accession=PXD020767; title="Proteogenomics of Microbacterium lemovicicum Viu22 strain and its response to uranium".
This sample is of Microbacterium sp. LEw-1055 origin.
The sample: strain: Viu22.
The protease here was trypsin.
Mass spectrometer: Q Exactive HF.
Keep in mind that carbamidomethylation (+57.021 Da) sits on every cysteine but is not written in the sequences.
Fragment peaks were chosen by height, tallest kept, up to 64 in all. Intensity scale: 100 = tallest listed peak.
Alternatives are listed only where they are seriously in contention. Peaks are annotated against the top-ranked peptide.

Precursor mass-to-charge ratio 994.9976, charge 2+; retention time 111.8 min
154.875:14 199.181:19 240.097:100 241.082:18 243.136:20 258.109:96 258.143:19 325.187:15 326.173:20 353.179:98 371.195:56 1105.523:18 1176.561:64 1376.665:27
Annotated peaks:
ion	m/z
b2-H2O	240.097
b2-NH3	241.082
b2	258.109
y2-H2O	258.143
b3-H2O	353.179
b3	371.195
y9	1105.523
y10	1176.561
y12	1376.665
Match: EQLLETVAETDEELLEK, probability 90%
PTMs: none
Calculated monoisotopic mass: 1987.9837 Da
Bond coverage: 5 of 16
Order taken from the database: E1-Q2, L4-E5, T6-V7, E9-K17